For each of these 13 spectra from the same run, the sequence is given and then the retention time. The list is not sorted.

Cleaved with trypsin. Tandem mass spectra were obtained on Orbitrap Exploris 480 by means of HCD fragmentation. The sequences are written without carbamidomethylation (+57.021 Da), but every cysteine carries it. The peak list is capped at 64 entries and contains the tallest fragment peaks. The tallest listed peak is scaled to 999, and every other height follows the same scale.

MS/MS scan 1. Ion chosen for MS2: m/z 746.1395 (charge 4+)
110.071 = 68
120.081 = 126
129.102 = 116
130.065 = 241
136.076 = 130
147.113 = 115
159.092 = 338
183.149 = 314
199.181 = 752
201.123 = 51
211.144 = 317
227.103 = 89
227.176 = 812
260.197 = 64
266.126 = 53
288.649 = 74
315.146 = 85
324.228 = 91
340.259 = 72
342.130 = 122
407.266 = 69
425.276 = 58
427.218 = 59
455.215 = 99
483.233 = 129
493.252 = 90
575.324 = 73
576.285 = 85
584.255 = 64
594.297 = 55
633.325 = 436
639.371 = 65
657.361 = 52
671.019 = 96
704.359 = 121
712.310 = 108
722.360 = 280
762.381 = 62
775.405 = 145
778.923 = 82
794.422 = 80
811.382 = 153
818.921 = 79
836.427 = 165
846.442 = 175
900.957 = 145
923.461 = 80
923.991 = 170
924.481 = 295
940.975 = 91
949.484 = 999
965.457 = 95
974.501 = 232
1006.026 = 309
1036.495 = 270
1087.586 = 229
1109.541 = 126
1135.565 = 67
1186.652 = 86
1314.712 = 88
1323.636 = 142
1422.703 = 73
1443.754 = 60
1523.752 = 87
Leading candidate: HQNLTQWGAVPLLTVDVWEHAYYLK
Reliability: 99%
Labelled peaks: 159.09 is imm(W), 722.36 is b6, 1036.50 is b9, 923.99 is y15(2+), 1323.64 is y10, 136.08 is imm(Y), 483.23 is b8(2+), 1109.54 is y8, 129.10 is y1-H2O, 147.11 is y1, 965.46 is b8, 324.23 is internal PLL, 493.25 is b4, 1523.75 is y12, 576.29 is b5-H2O, 315.15 is internal WGA, 923.46 is y7, 794.42 is y6, 818.92 is y13(2+), 288.65 is b5-H2O(2+), 1422.70 is y11, 110.07 is imm(H), 1135.57 is b10, 639.37 is internal PLLTVD, 260.20 is y2, 762.38 is y12(2+), 425.28 is internal PLLT, 594.30 is b5, 266.13 is b2, 657.36 is y5
Apparently also in the isolation window: LILPEDIEQVIQAAEQSGRK (3+, m/z 746.41): 227.18 is b2, 340.26 is b3, 575.32 is y5, 775.41 is y7, 846.44 is y8, 974.50 is y9, 1087.59 is y10, 1186.65 is y11, 1314.71 is y12, 1443.75 is y13
Retention time: 74.6 min

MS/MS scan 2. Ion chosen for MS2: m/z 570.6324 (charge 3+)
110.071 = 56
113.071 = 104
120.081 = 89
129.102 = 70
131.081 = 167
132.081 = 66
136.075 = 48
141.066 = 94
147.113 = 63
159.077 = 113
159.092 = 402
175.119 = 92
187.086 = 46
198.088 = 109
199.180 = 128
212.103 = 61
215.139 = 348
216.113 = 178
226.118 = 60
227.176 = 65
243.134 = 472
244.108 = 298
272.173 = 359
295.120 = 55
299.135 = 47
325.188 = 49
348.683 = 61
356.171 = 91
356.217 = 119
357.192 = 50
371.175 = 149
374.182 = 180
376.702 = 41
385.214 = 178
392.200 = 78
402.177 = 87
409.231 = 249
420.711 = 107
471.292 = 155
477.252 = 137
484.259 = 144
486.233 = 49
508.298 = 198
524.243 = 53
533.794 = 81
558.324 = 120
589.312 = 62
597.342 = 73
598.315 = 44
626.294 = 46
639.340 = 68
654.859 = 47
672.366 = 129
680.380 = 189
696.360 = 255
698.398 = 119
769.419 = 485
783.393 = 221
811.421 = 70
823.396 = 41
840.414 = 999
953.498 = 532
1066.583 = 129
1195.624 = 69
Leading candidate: GTGWIEILGSGMVHPR
Reliability: 99%
Labelled peaks: 840.41 is y8, 953.50 is y9, 243.13 is internal IE, 159.09 is imm(W), 272.17 is y2, 215.14 is internal IE-CO, 244.11 is internal GW, 696.36 is y6, 409.23 is y3, 783.39 is y7, 508.30 is y4, 374.18 is a4, 216.11 is internal GW-CO, 131.08 is a2, 477.25 is y9(2+), 1066.58 is y10, 199.18 is internal IL-CO, 356.22 is internal IEI, 159.08 is b2, 198.09 is b3-H2O, 420.71 is y8(2+), 141.07 is b2-H2O, 175.12 is y1, 402.18 is b4, 533.79 is y10(2+), 392.20 is y7(2+), 1195.62 is y11, 639.34 is y5, 227.18 is internal IL, 589.31 is y11-H2O(2+), 348.68 is y6(2+), 110.07 is imm(H), 357.19 is internal GWI, 486.23 is internal GWIE, 654.86 is y12(2+), 626.29 is b6-H2O, 598.32 is y11(2+)
Apparently also in the isolation window: CPLIITMLPNSPQVK (3+, m/z 570.98): 147.11 is y1, 371.18 is b3, 471.29 is y4, 484.26 is b4, 558.32 is y5, 597.34 is b5, 672.37 is y6, 769.42 is y7
Retention time: 69.2 min

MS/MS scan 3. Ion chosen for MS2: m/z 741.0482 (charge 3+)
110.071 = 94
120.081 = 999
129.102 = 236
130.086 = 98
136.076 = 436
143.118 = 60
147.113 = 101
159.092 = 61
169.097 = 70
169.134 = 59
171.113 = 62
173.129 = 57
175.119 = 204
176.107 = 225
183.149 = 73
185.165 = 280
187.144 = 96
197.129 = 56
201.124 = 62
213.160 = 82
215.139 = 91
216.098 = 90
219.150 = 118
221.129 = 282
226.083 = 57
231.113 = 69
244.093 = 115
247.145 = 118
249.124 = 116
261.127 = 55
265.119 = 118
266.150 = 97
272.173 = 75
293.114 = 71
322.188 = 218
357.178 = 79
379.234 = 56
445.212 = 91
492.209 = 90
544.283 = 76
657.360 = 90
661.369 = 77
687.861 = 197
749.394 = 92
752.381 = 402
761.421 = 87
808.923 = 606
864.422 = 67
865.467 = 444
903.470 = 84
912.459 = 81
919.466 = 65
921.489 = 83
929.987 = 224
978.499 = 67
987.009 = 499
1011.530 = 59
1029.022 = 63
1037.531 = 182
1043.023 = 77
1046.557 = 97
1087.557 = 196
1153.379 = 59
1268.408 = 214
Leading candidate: FTNELIESIRDQNPIEFR
Reliability: 99%
Labelled peaks: 120.08 is imm(F), 808.92 is y13(2+), 987.01 is y16(2+), 865.47 is y14(2+), 752.38 is y12(2+), 221.13 is a2, 929.99 is y15(2+), 322.19 is y2, 175.12 is y1, 687.86 is y11(2+), 1037.53 is y17(2+), 249.12 is b2, 244.09 is internal NE, 492.21 is b4, 216.10 is internal TN, 903.47 is y7, 357.18 is internal NEL, 661.37 is y5, 231.11 is b2-H2O, 978.50 is y16-NH3(2+), 1029.02 is y17-NH3(2+), 201.12 is internal SI, 226.08 is internal NE-H2O, 173.13 is internal SI-CO
Retention time: 67.6 min

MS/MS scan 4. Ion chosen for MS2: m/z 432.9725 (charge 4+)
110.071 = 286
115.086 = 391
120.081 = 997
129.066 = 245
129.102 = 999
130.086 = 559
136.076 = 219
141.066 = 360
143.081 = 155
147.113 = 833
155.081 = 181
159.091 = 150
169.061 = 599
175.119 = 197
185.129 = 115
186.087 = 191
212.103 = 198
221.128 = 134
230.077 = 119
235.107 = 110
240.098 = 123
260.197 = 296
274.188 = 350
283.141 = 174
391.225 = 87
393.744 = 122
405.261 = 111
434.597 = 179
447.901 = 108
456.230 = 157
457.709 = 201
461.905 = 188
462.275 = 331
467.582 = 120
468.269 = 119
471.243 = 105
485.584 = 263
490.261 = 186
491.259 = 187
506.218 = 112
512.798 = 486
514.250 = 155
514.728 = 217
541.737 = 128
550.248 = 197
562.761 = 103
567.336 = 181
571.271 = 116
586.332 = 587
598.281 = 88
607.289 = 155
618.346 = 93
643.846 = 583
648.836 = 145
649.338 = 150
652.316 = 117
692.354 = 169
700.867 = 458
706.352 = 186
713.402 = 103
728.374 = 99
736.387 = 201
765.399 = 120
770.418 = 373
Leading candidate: EGAANDFTHRQEILK
Reliability: 99%
Labelled peaks: 129.10 is y1-H2O, 120.08 is imm(F), 147.11 is y1, 169.06 is b2-H2O, 586.33 is y9(2+), 643.85 is y10(2+), 130.09 is y1-NH3, 512.80 is y8(2+), 700.87 is y11(2+), 115.09 is internal AA-CO, 462.28 is y7(2+), 260.20 is y2, 110.07 is imm(H), 129.07 is internal GA, 736.39 is y12(2+), 550.25 is b10(2+), 186.09 is internal AN, 491.26 is y12(3+), 692.35 is y11-NH3(2+), 143.08 is internal AA, 541.74 is b10-NH3(2+), 240.10 is b3-H2O, 393.74 is y6(2+), 467.58 is y11(3+), 230.08 is internal ND, 391.23 is y9(3+)
Retention time: 45.8 min

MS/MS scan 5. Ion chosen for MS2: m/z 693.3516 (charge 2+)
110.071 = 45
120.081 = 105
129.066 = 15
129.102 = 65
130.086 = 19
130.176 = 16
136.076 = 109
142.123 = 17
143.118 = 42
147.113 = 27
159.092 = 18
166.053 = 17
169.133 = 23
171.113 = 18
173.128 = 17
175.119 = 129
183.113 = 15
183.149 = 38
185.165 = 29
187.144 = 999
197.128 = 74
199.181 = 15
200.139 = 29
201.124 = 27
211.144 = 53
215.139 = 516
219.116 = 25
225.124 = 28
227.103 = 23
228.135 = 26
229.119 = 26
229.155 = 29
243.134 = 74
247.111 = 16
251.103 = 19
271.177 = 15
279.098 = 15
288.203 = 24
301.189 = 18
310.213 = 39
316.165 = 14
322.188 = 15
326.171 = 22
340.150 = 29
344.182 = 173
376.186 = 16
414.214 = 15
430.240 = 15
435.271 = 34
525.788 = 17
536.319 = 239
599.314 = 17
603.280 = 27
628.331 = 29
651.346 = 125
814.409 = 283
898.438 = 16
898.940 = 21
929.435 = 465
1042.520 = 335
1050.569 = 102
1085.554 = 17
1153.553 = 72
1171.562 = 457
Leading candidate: TLEIDYDTFIR
Reliability: 99%
Labelled peaks: 187.14 is a2, 215.14 is b2, 929.44 is y7, 1171.56 is y9, 1042.52 is y8, 814.41 is y6, 536.32 is y4, 344.18 is b3, 175.12 is y1, 651.35 is y5, 136.08 is imm(Y), 120.08 is imm(F), 243.13 is internal LE, 197.13 is b2-H2O, 1153.55 is y9-H2O, 435.27 is y3, 225.12 is internal LE-H2O, 201.12 is internal ID-CO, 229.12 is internal ID, 288.20 is y2, 251.10 is internal DY-CO, 279.10 is internal DY, 271.18 is y2-NH3
Retention time: 66.9 min

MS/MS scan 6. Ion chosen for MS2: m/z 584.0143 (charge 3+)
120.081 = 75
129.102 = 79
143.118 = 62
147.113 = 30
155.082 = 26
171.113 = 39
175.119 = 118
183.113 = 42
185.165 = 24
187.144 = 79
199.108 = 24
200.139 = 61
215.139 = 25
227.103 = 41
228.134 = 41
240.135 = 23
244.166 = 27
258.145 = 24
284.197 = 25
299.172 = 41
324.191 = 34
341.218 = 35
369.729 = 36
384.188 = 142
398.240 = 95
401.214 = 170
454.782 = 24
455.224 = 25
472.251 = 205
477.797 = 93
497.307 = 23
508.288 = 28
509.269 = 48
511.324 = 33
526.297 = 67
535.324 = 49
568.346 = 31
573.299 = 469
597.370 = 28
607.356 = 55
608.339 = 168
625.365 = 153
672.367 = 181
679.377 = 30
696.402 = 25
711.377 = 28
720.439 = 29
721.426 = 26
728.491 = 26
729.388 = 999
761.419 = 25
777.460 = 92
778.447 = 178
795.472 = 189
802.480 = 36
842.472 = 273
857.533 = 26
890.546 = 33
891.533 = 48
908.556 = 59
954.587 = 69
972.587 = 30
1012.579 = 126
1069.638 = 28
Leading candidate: QVLANVLGILGVTAPER
Reliability: 99%
Labelled peaks: 729.39 is y7, 573.30 is y5, 842.47 is y8, 472.25 is y4, 795.47 is b8, 672.37 is y6, 778.45 is b8-NH3, 401.21 is y3, 608.34 is b6-NH3, 625.37 is b6, 384.19 is y3-NH3, 1012.58 is y10, 175.12 is y1, 398.24 is internal VLAN, 777.46 is b8-H2O, 526.30 is b5, 143.12 is internal LG-CO, 200.14 is a2, 908.56 is b9, 607.36 is b6-H2O, 509.27 is b5-NH3, 891.53 is b9-NH3, 227.10 is internal PE, 299.17 is internal LAN, 228.13 is b2, 171.11 is internal LG, 802.48 is y16-H2O(2+), 341.22 is b3, 324.19 is b3-NH3, 890.55 is b9-H2O, 720.44 is b7-H2O, 711.38 is y7-H2O, 508.29 is b5-H2O, 597.37 is a6, 721.43 is b7-NH3, 696.40 is y14-H2O(2+), 284.20 is internal VLA, 455.22 is y4-NH3, 199.11 is internal PE-CO, 258.15 is internal GVT, 240.14 is internal GVT-H2O
Retention time: 75.6 min

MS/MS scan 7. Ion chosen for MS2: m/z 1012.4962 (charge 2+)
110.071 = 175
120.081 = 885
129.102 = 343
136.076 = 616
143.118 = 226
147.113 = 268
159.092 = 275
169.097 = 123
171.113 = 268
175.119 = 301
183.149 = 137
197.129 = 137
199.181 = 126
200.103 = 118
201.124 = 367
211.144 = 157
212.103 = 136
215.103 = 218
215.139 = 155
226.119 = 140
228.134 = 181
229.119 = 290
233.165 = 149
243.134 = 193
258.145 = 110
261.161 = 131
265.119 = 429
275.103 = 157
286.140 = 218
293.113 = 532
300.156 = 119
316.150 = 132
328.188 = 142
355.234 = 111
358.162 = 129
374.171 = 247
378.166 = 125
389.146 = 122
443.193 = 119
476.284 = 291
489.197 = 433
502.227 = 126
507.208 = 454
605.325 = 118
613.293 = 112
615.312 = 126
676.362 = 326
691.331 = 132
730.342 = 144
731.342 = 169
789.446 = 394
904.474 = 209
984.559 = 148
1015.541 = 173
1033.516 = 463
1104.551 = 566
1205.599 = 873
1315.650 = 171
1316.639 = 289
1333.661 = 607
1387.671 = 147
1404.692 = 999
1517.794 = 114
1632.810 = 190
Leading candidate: EYVDIAQTAEDLAESLTR
Reliability: 99%
Labelled peaks: 1404.69 is y13, 1205.60 is y11, 136.08 is imm(Y), 1333.66 is y12, 1104.55 is y10, 293.11 is b2, 1033.52 is y9, 507.21 is b4, 489.20 is b4-H2O, 265.12 is a2, 789.45 is y7, 201.12 is internal SL, 676.36 is y6, 175.12 is y1, 476.28 is y4, 229.12 is internal DI, 1316.64 is y12-NH3, 374.17 is b3-H2O, 215.10 is internal VD, 904.47 is y8, 1632.81 is y15, 1315.65 is y12-H2O, 275.10 is b2-H2O, 215.14 is internal LT, 1387.67 is y13-NH3, 328.19 is internal VDI, 197.13 is internal LT-H2O, 691.33 is b6, 358.16 is internal EDL, 378.17 is internal YVD, 300.16 is internal DIA, 200.10 is internal AQ, 605.33 is y5, 1517.79 is y14
Retention time: 77.1 min

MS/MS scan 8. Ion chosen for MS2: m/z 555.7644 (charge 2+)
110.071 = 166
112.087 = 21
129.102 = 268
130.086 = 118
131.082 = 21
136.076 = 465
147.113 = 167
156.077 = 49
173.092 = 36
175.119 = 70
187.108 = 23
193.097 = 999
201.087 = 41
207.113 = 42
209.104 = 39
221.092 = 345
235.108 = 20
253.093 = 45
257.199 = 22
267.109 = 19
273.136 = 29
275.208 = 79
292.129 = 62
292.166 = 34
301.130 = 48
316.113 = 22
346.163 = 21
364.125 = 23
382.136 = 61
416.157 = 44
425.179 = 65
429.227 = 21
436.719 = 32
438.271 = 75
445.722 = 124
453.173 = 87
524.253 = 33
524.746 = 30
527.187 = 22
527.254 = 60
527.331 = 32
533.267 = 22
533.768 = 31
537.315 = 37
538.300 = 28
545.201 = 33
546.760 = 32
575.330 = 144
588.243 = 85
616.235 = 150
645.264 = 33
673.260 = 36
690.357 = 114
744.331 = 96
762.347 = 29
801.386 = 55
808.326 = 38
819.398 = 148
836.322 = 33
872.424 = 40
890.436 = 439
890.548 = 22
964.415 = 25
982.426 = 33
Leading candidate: GYAEDHYKK
Reliability: 99%
Labelled peaks: 193.10 is a2, 136.08 is imm(Y), 890.44 is y7, 221.09 is b2, 129.10 is y1-H2O, 147.11 is y1, 110.07 is imm(H), 819.40 is y6, 575.33 is y4, 445.72 is y7(2+), 130.09 is y1-NH3, 690.36 is y5, 453.17 is internal AEDH, 275.21 is y2, 438.27 is y3, 292.13 is b3, 382.14 is internal EDH, 527.25 is y8(2+), 801.39 is y6-H2O, 301.13 is internal HY, 253.09 is internal DH, 416.16 is internal DHY, 207.11 is internal YA-CO, 201.09 is internal AE, 872.42 is y7-H2O, 808.33 is a7, 173.09 is internal AE-CO, 673.26 is b6, 292.17 is internal YK, 545.20 is internal EDHY, 645.26 is a6, 836.32 is b7, 436.72 is y7-H2O(2+), 546.76 is prec-H2O(2+), 273.14 is internal HY-CO, 964.42 is b8, 364.13 is internal EDH-H2O, 257.20 is y2-H2O, 316.11 is internal AED, 429.23 is internal HYK, 235.11 is internal YA
Retention time: 28.8 min

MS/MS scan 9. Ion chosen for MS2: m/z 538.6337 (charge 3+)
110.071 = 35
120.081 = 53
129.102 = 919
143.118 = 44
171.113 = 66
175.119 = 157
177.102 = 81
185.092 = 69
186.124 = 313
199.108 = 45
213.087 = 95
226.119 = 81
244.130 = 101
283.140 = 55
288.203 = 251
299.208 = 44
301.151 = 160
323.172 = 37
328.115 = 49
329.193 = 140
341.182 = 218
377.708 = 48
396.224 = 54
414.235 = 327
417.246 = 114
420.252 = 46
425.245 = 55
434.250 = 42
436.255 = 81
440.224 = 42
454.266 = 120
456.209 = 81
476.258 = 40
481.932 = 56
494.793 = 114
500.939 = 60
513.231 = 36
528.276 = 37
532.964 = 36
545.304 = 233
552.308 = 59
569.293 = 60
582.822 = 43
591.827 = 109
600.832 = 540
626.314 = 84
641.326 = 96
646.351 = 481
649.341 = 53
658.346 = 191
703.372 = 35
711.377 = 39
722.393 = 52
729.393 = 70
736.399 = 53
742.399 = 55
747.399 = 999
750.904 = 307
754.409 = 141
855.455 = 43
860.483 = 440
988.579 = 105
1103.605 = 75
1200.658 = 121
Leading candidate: LGKDPDKLTTQELR
Reliability: 99%
Labelled peaks: 747.40 is y6, 600.83 is y10(2+), 646.35 is y5, 860.48 is y7, 414.24 is b4, 186.12 is internal GK, 750.90 is y13(2+), 288.20 is y2, 545.30 is y4, 341.18 is internal KDP, 658.35 is y11(2+), 301.15 is internal GKD, 175.12 is y1, 754.41 is b7, 1200.66 is y10, 454.27 is internal PDKL, 417.25 is y3, 494.79 is y8(2+), 591.83 is y10-H2O(2+), 988.58 is y8, 244.13 is internal KD, 213.09 is internal DP, 626.31 is b6, 456.21 is internal KDPD, 1103.61 is y9, 729.39 is y6-H2O, 185.09 is internal DP-CO, 171.11 is b2, 500.94 is y13(3+), 552.31 is y9(2+), 481.93 is y12(3+), 425.25 is b8-H2O(2+), 396.22 is b4-H2O, 649.34 is y11-H2O(2+), 736.40 is b7-H2O, 722.39 is y12(2+), 328.12 is internal DPD, 377.71 is b7(2+), 199.11 is b4-NH3(2+), 299.21 is b3, 143.12 is a2, 434.25 is b8(2+), 476.26 is b9-NH3(2+), 528.28 is y4-NH3
Retention time: 43.8 min

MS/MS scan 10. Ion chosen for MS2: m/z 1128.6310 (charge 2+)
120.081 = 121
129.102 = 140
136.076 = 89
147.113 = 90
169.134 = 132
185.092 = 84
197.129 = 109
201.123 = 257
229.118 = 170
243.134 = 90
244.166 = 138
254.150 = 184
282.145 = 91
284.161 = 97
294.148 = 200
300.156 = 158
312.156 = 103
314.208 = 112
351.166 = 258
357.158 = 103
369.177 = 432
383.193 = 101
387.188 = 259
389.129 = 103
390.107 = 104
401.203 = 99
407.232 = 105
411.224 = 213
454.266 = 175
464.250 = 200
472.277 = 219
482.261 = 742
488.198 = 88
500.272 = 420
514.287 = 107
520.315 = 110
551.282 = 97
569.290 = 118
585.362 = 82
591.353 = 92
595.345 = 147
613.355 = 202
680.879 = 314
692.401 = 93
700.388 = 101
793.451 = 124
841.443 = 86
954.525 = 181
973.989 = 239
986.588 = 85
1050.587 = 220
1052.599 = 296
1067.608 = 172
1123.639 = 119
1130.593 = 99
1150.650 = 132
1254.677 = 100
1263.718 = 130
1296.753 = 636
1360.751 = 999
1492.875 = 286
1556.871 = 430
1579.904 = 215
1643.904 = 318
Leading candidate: EVASLISPVPGGVGSLTTALIM[Oxidation]K
Reliability: 99%
Labelled peaks: 1360.75 is y14, 482.26 is b5-H2O, 1296.75 is y14-CH4SO, 369.18 is b4-H2O, 1556.87 is y16, 500.27 is b5, 1643.90 is y17, 680.88 is y14(2+), 1492.88 is y16-CH4SO, 387.19 is b4, 201.12 is a2, 1050.59 is b11, 472.28 is a5, 1579.90 is y17-CH4SO, 613.36 is b6, 294.15 is y2, 254.15 is internal VPG, 229.12 is b2, 300.16 is b3, 595.35 is b6-H2O, 129.10 is y1-H2O, 169.13 is internal PV-CO, 793.45 is y7, 314.21 is internal SLI, 520.32 is y4, 197.13 is internal PV, 407.23 is y3, 700.39 is b7, 284.16 is internal SPV, 692.40 is y6, 591.35 is y5, 282.15 is b3-H2O, 147.11 is y1, 986.59 is y10-CH4SO, 185.09 is internal SP, 585.36 is a6
Retention time: 73.8 min

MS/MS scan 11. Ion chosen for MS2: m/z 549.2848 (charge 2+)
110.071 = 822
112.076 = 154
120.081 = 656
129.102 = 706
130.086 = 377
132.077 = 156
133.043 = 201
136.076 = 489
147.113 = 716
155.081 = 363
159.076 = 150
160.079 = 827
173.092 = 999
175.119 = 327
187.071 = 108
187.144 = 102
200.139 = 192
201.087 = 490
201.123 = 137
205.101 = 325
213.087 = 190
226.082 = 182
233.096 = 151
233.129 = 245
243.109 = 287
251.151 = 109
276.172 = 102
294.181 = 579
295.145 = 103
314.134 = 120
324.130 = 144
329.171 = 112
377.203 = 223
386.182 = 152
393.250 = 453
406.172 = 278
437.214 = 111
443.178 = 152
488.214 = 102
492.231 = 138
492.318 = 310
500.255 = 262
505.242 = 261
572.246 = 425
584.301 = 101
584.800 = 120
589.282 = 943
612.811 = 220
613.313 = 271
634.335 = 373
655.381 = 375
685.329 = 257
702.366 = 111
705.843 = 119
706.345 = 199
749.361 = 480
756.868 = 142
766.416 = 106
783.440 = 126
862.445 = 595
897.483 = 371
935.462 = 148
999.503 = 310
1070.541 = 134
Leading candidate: AENQYVVFK
Reliability: 99%
Labelled peaks: 173.09 is a2, 147.11 is y1, 129.10 is y1-H2O, 120.08 is imm(F), 294.18 is y2, 201.09 is b2, 136.08 is imm(Y), 393.25 is y3, 130.09 is y1-NH3, 655.38 is y5, 897.48 is y7, 492.32 is y4, 406.17 is internal NQY, 505.24 is internal NQYV, 783.44 is y6, 766.42 is y6-NH3, 276.17 is y2-H2O
Retention time: 52.7 min

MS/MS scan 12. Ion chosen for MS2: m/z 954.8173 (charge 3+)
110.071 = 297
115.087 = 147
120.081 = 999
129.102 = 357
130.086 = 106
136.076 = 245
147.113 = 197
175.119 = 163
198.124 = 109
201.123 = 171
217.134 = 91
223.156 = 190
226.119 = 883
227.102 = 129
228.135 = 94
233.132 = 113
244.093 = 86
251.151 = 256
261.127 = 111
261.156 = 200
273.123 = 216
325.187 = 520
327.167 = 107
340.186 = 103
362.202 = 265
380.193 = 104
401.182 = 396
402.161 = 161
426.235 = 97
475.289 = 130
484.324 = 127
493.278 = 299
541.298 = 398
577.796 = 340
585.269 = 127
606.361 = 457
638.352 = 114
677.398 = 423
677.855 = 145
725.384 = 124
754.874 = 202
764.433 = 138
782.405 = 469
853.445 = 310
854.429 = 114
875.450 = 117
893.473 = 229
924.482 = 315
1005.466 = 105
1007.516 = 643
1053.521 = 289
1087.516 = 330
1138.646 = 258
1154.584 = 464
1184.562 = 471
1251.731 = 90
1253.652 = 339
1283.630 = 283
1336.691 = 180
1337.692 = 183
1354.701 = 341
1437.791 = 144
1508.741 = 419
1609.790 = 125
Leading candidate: HIELIASENFVTPQVMEAAGSYLTNK
Reliability: 99%
Labelled peaks: 120.08 is imm(F), 226.12 is internal PQ, 1007.52 is b9, 325.19 is internal PQV, 1184.56 is y11, 782.41 is y7, 1154.58 is b10, 606.36 is b5, 677.40 is b6, 1508.74 is y14, 129.10 is y1-H2O, 1354.70 is b12, 577.80 is b10(2+), 1253.65 is b11, 924.48 is y9, 853.45 is y8, 493.28 is b4, 110.07 is imm(H), 1053.52 is y10, 1283.63 is y12, 362.20 is y3, 251.15 is b2, 136.08 is imm(Y), 893.47 is b8, 754.87 is y14(2+), 261.16 is y2, 147.11 is y1, 223.16 is a2, 1337.69 is b12-H2O+i, 1336.69 is b12-H2O, 201.12 is internal VT, 402.16 is internal ASEN, 677.86 is b12(2+), 764.43 is b7, 475.29 is y4, 585.27 is internal PQVME, 1609.79 is y15, 725.38 is y6, 638.35 is y5, 198.12 is internal PQ-CO, 327.17 is internal TPQ, 130.09 is y1-NH3, 380.19 is b3, 426.24 is internal VTPQ, 228.14 is internal QV, 244.09 is internal EN
Retention time: 71.9 min

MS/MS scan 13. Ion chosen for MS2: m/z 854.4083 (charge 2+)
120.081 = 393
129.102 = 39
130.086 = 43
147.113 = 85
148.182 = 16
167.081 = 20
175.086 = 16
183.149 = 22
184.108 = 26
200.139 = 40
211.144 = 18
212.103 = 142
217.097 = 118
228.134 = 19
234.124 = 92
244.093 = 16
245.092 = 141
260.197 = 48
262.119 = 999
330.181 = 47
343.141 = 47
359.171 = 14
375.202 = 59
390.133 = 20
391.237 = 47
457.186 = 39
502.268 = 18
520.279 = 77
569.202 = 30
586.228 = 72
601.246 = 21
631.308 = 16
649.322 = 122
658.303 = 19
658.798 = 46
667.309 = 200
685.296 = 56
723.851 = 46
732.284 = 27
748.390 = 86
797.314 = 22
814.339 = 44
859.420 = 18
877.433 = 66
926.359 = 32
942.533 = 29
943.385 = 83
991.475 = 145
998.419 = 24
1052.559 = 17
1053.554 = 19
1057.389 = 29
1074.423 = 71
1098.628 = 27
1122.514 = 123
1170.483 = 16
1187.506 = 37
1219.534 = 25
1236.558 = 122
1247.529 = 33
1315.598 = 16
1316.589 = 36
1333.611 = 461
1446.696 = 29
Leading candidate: FNLPNMNEVEEMIK
Reliability: 99%
Labelled peaks: 262.12 is b2, 1333.61 is y11, 120.08 is imm(F), 667.31 is y11(2+), 991.48 is y8, 212.10 is internal PN, 245.09 is b2-NH3, 1122.51 is y9, 1236.56 is y10, 649.32 is y5, 234.12 is a2, 748.39 is y6, 147.11 is y1, 520.28 is y4, 586.23 is internal PNMNE, 877.43 is y7, 375.20 is b3, 685.30 is internal PNMNEV, 260.20 is y2, 343.14 is internal PNM, 391.24 is y3, 723.85 is y12(2+), 658.80 is y11-NH3(2+), 130.09 is y1-NH3, 200.14 is internal NL-CO, 129.10 is y1-H2O, 457.19 is internal PNMN, 1316.59 is y11-NH3, 1446.70 is y12, 184.11 is internal PN-CO, 1219.53 is y10-NH3, 183.15 is internal LP-CO, 390.13 is internal EEM, 228.13 is internal NL, 658.30 is y11-H2O(2+), 502.27 is y4-H2O, 859.42 is y7-H2O, 211.14 is internal LP, 631.31 is y5-H2O, 244.09 is internal NE, 1315.60 is y11-H2O
Retention time: 72.9 min